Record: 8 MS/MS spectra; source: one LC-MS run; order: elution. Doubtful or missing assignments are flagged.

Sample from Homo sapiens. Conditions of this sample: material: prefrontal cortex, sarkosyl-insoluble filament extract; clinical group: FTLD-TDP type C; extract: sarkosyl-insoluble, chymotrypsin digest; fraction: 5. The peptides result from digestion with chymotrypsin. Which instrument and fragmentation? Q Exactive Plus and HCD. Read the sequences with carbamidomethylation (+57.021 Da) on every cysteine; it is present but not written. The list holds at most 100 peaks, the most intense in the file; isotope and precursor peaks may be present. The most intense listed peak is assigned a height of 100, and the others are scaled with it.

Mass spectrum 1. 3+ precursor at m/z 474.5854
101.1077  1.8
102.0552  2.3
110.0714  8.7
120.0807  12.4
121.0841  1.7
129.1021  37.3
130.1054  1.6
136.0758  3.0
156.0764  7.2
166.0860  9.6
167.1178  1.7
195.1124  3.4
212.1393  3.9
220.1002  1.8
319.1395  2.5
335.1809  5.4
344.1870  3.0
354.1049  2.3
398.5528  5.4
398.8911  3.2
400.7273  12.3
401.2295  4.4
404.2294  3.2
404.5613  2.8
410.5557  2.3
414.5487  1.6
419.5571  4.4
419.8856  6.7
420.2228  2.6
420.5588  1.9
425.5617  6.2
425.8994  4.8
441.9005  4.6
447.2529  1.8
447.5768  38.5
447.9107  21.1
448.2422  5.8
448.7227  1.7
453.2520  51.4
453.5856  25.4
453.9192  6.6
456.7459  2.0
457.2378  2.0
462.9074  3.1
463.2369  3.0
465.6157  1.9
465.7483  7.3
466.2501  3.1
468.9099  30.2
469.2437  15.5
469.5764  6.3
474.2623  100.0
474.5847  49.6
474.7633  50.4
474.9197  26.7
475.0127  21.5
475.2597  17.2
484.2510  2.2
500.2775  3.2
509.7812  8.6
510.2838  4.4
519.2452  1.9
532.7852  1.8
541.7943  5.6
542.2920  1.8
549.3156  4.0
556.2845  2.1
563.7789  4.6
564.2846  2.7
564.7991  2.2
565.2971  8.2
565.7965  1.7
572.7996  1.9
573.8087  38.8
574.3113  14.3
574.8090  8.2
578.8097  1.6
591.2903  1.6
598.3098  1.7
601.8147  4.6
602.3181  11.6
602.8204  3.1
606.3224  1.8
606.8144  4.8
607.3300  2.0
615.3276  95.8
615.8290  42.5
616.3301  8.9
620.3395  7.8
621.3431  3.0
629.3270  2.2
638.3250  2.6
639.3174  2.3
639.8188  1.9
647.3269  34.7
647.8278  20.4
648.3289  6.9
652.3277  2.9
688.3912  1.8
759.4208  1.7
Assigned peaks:
| m/z | ion |
|---|---|
| 166.09 | y1 +F |
| 509.78 | y9++ |
| 573.81 | y10++ +Q |
| 647.33 | y11++ +M[+15.9949] |
| 759.42 | y7-NH3 |
| 565.30 | y10-NH3++ |
| 615.33 | y11-CH4SO++ |
| 212.14 | b2-CH4SO |
| 563.78 | b10-NH3++ |
| 101.11 | a1 |
| 453.25 | parent-CH4SO+++ |
| 468.91 | parent-NH3+++ |
| 474.58 | parent+++ |
| 120.08 | imm F |
| 121.08 | imm F isotope |
| 453.59 | parent-CH4SO+++ isotope |
| 453.92 | parent-CH4SO+++ 2nd isotope |
| 469.24 | parent-NH3+++ isotope |
| 469.58 | parent-NH3+++ 2nd isotope |
| 474.92 | parent+++ isotope |
| 510.28 | y9++ isotope |
| 564.28 | b10-NH3++ isotope |
| 565.80 | y10-NH3++ isotope |
| 574.31 | y10++ isotope |
| 574.81 | y10++ 2nd isotope |
| 615.83 | y11-CH4SO++ isotope |
| 616.33 | y11-CH4SO++ 2nd isotope |
| 647.83 | y11++ isotope |
| 648.33 | y11++ 2nd isotope |
Sequence: KM[+15.9949]QNQRGGRALF - 99%
Precursor mass error: -1.0 ppm
Bond coverage: 4 of 11
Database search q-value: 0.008
Taxon: Homo sapiens

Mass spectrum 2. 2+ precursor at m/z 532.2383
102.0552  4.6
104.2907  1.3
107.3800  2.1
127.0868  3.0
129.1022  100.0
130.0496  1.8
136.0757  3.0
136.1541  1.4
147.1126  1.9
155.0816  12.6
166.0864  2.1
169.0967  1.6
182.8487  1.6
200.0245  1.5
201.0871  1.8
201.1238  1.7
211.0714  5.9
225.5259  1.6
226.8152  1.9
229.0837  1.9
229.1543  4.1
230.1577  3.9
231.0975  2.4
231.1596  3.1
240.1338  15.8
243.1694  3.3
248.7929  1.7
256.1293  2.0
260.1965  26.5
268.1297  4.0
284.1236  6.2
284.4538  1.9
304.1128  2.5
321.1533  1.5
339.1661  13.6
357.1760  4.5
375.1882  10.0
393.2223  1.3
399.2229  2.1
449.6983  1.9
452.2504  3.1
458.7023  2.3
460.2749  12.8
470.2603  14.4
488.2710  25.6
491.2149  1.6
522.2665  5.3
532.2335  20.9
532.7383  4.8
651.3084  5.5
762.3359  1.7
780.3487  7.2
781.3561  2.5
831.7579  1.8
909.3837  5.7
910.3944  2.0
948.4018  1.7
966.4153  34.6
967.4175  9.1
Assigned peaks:
| m/z | ion |
|---|---|
| 166.09 | y1 +F |
| 393.22 | y3 +RA |
| 522.27 | y4 +E |
| 651.31 | y5 +E |
| 780.35 | y6 +E |
| 966.42 | y8 +GE |
| 155.08 | b2 +PG |
| 284.12 | b3 +E |
| 449.70 | b8++ |
| 762.34 | y6-H2O |
| 948.40 | y8-H2O |
| 127.09 | a2 |
| 256.13 | a3 |
| 532.23 | parent++ |
| 102.06 | imm E |
| 532.74 | parent++ isotope |
| 781.36 | y6 isotope |
| 967.42 | y8 isotope |
Sequence: PGEEEERAF - 99%
Precursor mass error: +0.2 ppm
Bond coverage: 7 of 8
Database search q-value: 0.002
Taxon: Homo sapiens

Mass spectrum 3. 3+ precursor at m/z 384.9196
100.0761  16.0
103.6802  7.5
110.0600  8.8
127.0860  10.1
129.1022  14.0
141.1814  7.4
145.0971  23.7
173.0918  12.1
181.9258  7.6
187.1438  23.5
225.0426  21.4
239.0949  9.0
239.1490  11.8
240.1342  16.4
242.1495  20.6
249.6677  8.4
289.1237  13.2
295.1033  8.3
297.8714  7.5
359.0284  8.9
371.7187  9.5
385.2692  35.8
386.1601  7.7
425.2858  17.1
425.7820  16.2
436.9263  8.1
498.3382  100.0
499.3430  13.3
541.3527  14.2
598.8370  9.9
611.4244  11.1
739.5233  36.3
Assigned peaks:
| m/z | ion |
|---|---|
| 498.34 | y4 |
| 611.42 | y5 +I |
| 739.52 | y6 +K |
| 541.35 | y9++ +TIQ |
| 173.09 | b2 +AT |
| 425.78 | y7-NH3++ |
| 145.10 | a2 |
| 242.15 | int(IQ) |
| 499.34 | y4 isotope |
Sequence: ATIQKIPRLL - 98%
Precursor mass error: -1.8 ppm
Bond coverage: 5 of 9
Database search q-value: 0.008
Taxon: Homo sapiens

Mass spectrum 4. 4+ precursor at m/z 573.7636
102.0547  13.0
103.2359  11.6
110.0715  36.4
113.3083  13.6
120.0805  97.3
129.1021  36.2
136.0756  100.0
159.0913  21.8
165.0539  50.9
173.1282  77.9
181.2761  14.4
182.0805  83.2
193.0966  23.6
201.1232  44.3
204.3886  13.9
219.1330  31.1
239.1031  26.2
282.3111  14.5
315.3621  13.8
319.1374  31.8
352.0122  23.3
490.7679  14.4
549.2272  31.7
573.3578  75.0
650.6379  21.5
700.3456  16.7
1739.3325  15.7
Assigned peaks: nothing assigned
Sequence: not identified

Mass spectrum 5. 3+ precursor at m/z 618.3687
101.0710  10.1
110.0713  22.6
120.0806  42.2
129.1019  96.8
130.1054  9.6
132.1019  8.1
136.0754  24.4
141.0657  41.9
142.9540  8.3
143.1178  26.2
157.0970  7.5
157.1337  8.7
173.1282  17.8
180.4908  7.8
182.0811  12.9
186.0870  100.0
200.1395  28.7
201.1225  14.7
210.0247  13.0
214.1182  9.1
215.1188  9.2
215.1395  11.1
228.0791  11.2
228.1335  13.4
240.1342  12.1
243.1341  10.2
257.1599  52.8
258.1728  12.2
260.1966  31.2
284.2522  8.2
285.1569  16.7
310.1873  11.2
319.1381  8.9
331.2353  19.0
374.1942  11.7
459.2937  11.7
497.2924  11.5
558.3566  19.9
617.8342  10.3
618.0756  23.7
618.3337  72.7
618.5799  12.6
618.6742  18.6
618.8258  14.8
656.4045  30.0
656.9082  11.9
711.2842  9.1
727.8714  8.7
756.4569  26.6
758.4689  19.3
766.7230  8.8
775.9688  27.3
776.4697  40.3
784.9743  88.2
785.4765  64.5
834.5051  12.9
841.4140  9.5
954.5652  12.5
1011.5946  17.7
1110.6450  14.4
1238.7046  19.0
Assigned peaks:
| m/z | ion |
|---|---|
| 132.10 | y1 +L |
| 260.20 | y2 +K |
| 331.24 | y3 +A |
| 459.29 | y4 +Q |
| 558.36 | y5 +V |
| 758.47 | y7 +TV |
| 656.40 | y12++ |
| 756.46 | y14++ +TV |
| 784.97 | y15++ +G |
| 834.51 | y16++ +V |
| 186.09 | b3 +GGA |
| 285.16 | b4 +V |
| 775.97 | y15-H2O++ |
| 776.47 | y15-NH3++ |
| 257.16 | a4 |
| 129.10 | int(VG-CO) |
| 157.10 | int(VG) |
| 173.13 | int(TV-CO) |
| 200.14 | int(AK) |
| 201.12 | int(TV) |
| 215.14 | int(IT) |
| 228.13 | int(LN) |
| 101.07 | imm Q |
| 130.11 | int(VG-CO) isotope |
| 656.91 | y12++ isotope |
| 785.48 | y15++ isotope |
Sequence: GGAVGTVGRLNITVVQAKL - 99%
Precursor mass error: -2.8 ppm
Bond coverage: 10 of 18
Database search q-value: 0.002
Taxon: Homo sapiens

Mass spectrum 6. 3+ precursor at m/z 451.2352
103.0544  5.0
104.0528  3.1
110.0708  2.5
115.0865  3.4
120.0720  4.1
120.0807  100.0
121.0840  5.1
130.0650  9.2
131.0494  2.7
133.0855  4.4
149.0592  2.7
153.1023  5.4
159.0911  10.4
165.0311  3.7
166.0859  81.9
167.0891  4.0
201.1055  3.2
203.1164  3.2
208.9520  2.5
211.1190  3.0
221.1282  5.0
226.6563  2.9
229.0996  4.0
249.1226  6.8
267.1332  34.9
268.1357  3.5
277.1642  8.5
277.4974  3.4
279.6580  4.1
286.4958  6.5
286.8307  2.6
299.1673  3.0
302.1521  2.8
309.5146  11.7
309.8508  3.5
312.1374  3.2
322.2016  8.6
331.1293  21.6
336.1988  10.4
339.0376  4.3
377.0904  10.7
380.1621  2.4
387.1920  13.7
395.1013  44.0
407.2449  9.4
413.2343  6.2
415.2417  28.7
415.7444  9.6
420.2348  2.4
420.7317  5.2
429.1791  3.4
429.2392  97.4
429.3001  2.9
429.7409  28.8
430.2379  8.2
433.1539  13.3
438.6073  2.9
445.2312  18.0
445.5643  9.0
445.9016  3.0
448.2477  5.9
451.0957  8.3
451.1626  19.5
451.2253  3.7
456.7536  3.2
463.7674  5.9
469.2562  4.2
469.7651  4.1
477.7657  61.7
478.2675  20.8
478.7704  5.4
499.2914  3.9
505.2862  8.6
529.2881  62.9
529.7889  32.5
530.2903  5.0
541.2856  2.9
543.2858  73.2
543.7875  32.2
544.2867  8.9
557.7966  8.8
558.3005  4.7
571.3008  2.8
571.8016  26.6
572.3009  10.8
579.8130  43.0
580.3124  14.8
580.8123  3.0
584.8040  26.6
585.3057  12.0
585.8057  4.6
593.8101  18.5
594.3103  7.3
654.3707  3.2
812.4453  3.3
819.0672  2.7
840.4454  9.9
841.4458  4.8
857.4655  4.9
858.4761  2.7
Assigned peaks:
| m/z | ion |
|---|---|
| 166.09 | y1 +F |
| 267.13 | y2 +T |
| 279.66 | b5++ |
| 336.20 | b6++ +L |
| 857.47 | b7 +W |
| 429.24 | b7++ |
| 477.77 | b8++ +P |
| 543.29 | b9++ +M |
| 593.81 | b10++ +T |
| 249.12 | y2-H2O |
| 380.16 | y3-H2O |
| 211.12 | b2-NH3 |
| 541.29 | b5-NH3 |
| 654.37 | b6-NH3 |
| 840.45 | b7-NH3 |
| 420.23 | b7-H2O++ |
| 469.26 | b8-NH3++ |
| 584.80 | b10-H2O++ |
| 445.23 | parent-H2O+++ |
| 201.11 | int(PM-CO) |
| 229.10 | int(PM) |
| 104.05 | imm M |
| 120.08 | imm F |
| 159.09 | imm W |
| 121.08 | imm F isotope |
| 167.09 | y1 isotope |
| 268.14 | y2 isotope |
| 429.74 | b7++ isotope |
| 445.56 | parent-H2O+++ isotope |
| 445.90 | parent-H2O+++ 2nd isotope |
| 478.27 | b8++ isotope |
| 478.77 | b8++ 2nd isotope |
| 543.79 | b9++ isotope |
| 544.29 | b9++ 2nd isotope |
| 585.31 | b10-H2O++ isotope |
| 585.81 | b10-H2O++ 2nd isotope |
| 594.31 | b10++ isotope |
| 841.45 | b7-NH3 isotope |
| 858.48 | b7 isotope |
Sequence: ARRSSLWPMTF - 99%
Precursor mass error: -2.1 ppm
Bond coverage: 6 of 10
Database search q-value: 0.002
Taxon: Homo sapiens

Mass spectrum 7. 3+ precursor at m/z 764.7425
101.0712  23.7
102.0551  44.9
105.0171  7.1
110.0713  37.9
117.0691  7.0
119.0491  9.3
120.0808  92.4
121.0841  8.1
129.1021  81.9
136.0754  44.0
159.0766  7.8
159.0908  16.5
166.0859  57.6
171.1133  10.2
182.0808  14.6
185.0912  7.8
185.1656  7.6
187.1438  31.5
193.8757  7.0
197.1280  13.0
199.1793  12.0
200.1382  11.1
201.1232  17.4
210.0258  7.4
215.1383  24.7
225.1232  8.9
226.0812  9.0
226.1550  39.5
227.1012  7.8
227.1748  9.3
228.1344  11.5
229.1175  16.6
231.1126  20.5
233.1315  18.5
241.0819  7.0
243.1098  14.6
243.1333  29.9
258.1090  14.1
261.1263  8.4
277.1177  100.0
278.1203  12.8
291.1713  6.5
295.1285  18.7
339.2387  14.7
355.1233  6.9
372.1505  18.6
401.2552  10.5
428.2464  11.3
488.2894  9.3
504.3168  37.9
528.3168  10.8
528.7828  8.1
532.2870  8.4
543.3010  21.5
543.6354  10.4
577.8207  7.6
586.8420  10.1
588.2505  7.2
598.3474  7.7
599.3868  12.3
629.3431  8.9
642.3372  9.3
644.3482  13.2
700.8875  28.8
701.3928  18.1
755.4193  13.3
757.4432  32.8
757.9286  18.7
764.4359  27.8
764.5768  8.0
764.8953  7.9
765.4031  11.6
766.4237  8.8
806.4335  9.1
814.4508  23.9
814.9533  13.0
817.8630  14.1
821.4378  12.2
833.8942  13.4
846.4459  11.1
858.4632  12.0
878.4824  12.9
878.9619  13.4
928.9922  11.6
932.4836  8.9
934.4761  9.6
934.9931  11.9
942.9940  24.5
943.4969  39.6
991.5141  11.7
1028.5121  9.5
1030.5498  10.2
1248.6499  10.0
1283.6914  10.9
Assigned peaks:
| m/z | ion |
|---|---|
| 166.09 | y1 +F |
| 295.13 | y2 +E |
| 261.13 | b2 +M[+15.9949]I |
| 488.29 | b4 +KV |
| 858.46 | b7 +ELQ |
| 586.84 | b10++ +SKV |
| 644.35 | b11++ +D |
| 700.89 | b12++ +L |
| 757.44 | b13++ +L |
| 814.45 | b14++ +N |
| 878.48 | b15++ +Q |
| 942.99 | b16++ +E |
| 277.12 | y2-H2O |
| 943.50 | y16-H2O++ |
| 197.13 | b2-CH4SO |
| 528.78 | b9-NH3++ |
| 577.82 | b10-H2O++ |
| 934.48 | b16-NH3++ |
| 233.13 | a2 |
| 372.15 | int(NQE) |
| 101.07 | imm Q |
| 102.06 | imm E |
| 120.08 | imm F |
| 121.08 | imm F isotope |
| 278.12 | y2-H2O isotope |
| 701.39 | b12++ isotope |
| 814.95 | b14++ isotope |
Sequence: M[+15.9949]IKVELQSKVDLLNQEIEF - 99%
Precursor mass error: -1.1 ppm
Bond coverage: 12 of 18
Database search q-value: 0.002
Taxon: Homo sapiens

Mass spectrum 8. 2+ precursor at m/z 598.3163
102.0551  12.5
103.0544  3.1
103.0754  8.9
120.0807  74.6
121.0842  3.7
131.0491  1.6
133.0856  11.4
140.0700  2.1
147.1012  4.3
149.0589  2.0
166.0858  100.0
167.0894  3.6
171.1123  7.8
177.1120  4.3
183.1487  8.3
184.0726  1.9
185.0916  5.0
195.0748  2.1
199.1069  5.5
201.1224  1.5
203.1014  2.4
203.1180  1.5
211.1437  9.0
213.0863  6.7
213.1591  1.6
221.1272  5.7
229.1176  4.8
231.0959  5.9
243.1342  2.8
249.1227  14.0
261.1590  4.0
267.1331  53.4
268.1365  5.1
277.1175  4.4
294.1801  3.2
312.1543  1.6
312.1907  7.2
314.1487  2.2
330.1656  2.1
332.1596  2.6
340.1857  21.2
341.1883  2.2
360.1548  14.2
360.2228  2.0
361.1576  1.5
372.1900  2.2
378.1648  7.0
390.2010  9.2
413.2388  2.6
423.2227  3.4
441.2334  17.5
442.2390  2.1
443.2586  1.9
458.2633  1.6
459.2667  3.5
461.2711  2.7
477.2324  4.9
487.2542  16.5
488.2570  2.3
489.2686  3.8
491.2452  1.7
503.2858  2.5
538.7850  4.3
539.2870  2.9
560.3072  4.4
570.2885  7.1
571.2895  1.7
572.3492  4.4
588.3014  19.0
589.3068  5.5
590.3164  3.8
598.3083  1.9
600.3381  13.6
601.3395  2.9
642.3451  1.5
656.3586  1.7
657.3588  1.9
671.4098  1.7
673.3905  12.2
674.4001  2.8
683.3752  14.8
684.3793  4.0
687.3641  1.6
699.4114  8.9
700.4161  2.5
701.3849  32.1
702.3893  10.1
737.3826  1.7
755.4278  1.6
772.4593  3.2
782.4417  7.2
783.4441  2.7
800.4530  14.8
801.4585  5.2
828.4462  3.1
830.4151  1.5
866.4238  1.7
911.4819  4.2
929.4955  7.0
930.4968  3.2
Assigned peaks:
| m/z | ion |
|---|---|
| 166.09 | y1 +F |
| 267.13 | y2 +T |
| 199.11 | b2 +TP |
| 312.19 | b3 +L |
| 441.23 | b4 +E |
| 588.30 | b5 +F |
| 701.38 | b6 +L |
| 800.45 | b7 +V |
| 929.50 | b8 +E |
| 249.12 | y2-H2O |
| 378.16 | y3-H2O |
| 477.23 | y4-H2O |
| 737.38 | y6-H2O |
| 866.42 | y7-H2O |
| 294.18 | b3-H2O |
| 423.22 | b4-H2O |
| 570.29 | b5-H2O |
| 683.38 | b6-H2O |
| 782.44 | b7-H2O |
| 911.48 | b8-H2O |
| 171.11 | a2 |
| 413.24 | a4 |
| 560.31 | a5 |
| 673.39 | a6 |
| 772.46 | a7 |
| 183.15 | int(PL-CO) |
| 201.12 | int(VE-CO) |
| 203.10 | int(ET-CO) |
| 211.14 | int(PL) |
| 213.09 | int(ET-H2O) |
| 213.16 | int(LV) |
| 229.12 | int(VE) |
| 231.10 | int(ET) |
| 243.13 | int(LE) |
| 261.16 | int(FL) |
| 277.12 | int(EF) |
| 312.15 | int(VET-H2O) |
| 330.17 | int(VET) |
| 340.19 | int(PLE) |
| 372.19 | int(LEF-H2O) |
| 390.20 | int(LEF) |
| 487.25 | int(PLEF) |
| 489.27 | int(EFLV) |
| 503.29 | int(LEFL) |
| 600.34 | int(PLEFL) |
| 102.06 | imm E |
| 120.08 | imm F |
| 121.08 | imm F isotope |
| 167.09 | y1 isotope |
| 268.14 | y2 isotope |
| 341.19 | int(PLE) isotope |
| 442.24 | b4 isotope |
| 488.26 | int(PLEF) isotope |
| 571.29 | b5-H2O isotope |
| 589.31 | b5 isotope |
| 601.34 | int(PLEFL) isotope |
| 674.40 | a6 isotope |
| 684.38 | b6-H2O isotope |
| 702.39 | b6 isotope |
| 783.44 | b7-H2O isotope |
| 801.46 | b7 isotope |
| 930.50 | b8 isotope |
Sequence: TPLEFLVETF - 99%
Precursor mass error: +0.7 ppm
Bond coverage: 8 of 9
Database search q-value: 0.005
Taxon: Homo sapiens